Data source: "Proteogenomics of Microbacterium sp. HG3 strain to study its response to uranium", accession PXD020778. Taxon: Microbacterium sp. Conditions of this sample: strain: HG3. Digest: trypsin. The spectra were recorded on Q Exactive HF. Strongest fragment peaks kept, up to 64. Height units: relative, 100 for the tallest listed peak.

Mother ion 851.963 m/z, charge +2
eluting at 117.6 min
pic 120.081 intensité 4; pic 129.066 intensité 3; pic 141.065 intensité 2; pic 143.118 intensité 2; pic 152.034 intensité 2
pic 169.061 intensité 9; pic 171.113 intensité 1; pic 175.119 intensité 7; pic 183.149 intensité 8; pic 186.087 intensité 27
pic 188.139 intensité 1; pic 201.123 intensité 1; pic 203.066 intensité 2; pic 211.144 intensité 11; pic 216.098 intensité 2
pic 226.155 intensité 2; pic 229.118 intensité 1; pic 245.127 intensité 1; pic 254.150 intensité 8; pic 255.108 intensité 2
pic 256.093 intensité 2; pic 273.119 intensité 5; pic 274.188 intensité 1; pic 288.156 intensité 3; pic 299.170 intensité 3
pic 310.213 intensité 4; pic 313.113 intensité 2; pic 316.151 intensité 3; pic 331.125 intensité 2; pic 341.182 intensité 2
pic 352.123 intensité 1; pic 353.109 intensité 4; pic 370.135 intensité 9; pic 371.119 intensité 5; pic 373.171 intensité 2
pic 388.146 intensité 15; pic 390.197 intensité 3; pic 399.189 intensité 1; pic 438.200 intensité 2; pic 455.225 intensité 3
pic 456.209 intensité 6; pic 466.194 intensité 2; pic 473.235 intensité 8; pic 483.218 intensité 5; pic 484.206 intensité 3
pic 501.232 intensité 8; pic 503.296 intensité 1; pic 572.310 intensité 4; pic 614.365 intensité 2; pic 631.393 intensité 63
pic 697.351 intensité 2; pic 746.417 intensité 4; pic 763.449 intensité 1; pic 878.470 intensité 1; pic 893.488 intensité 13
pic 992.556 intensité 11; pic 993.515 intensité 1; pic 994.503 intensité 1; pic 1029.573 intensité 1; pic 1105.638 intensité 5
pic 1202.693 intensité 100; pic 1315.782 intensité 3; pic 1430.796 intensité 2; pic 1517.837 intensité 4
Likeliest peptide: GQSDIPLVFDPFLVR
How sure: 0.99
Lower-ranked matches: none
Modifications: none | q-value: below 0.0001 | Source protein: Histidine--tRNA ligase (hisS, A0A4Y4BCP7) | Neutral mass: 1701.911 Da
Marked peaks: y10 1202.693 | y5 631.393 | b2 186.087 | b4 388.146 | y7 893.488 | y8 992.556 | internal-IP 211.144 | b2-NH3 169.061 | b4-H2O 370.135 | a5 473.235 | b5 501.232 | internal-IP-CO 183.149 | y1 175.119 | b5-H2O 483.218 | y9 1105.638 | b3 273.119 | b4-NH3 371.119 | internal-PLV 310.213 | y13 1517.837 | internal-PLVFD 572.310 | y6 746.417 | F immonium 120.081 | internal-SDI 316.151 | y11 1315.782 | b5-NH3 484.206 | internal-SD 203.066 | b3-NH3 256.093 | internal-QS 216.098 | internal-QSD 331.125 | b3-H2O 255.108 | internal-QSD-H2O 313.113 | y5-NH3 614.365 | y12 1430.796 | internal-DI 229.118 | internal-DI-CO 201.123 | y2 274.188 | a3 245.127